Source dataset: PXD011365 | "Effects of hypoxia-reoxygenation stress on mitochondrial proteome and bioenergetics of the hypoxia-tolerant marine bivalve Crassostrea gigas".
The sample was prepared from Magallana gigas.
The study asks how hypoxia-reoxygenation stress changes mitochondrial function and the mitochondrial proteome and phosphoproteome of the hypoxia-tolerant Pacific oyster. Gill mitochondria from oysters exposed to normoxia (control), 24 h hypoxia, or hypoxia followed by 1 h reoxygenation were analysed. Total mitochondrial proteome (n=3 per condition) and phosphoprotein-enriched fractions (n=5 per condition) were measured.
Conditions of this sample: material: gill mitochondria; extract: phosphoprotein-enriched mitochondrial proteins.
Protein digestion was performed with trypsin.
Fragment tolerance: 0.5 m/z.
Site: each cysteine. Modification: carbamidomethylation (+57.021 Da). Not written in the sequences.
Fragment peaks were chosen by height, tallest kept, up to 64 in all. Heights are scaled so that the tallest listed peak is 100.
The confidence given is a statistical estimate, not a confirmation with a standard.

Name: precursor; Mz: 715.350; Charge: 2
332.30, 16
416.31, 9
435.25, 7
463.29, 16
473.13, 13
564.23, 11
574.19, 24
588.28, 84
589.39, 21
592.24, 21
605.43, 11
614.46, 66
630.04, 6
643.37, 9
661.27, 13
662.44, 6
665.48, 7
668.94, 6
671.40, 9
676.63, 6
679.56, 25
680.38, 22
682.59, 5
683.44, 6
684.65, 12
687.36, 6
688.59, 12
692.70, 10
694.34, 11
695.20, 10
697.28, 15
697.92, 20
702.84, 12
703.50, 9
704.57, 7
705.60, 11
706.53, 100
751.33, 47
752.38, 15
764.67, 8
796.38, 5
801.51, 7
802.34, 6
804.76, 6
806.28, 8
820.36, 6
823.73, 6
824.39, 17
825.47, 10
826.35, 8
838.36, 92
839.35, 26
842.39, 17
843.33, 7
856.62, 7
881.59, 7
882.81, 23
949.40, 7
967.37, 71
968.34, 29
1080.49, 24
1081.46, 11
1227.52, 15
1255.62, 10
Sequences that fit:
  TTFLESYN[Deamidated]GLQR - 0.98
Modified residues: deamidation on N8
Elemental formula: C63H96N16O22
Matched intensity: 70%
Cleavages seen: 9 of 11
Measured neutral mass: 1428.685 Da
Order not fixed by the main ion series: L10-Q11
Fragment matches: 706.53 precursor-H2O++; 838.36 y(7); 588.28 y(5); 967.37 y(8); 614.46 y(10)++; 751.33 y(6); 968.34 y(8) iso1; 839.35 y(7) iso1; 574.19 b(5)-H2O; 1080.49 y(9); 589.39 y(5) iso1; 592.24 b(5); 824.39 b(7)-H2O; 842.39 b(7); 463.29 b(4); 752.38 y(6) iso1; 1227.52 y(10); 661.27 b(6)-H2O; 473.13 y(4); 564.23 a(5); 605.43 y(10)-H2O++; 1081.46 y(9) iso1; 825.47 b(7)-H2O iso1; 1255.62 b(11); 416.31 y(3); 843.33 b(7) iso1; 435.25 a(4); 949.40 y(8)-H2O; 820.36 y(7)-H2O; 662.44 b(6)-H2O iso1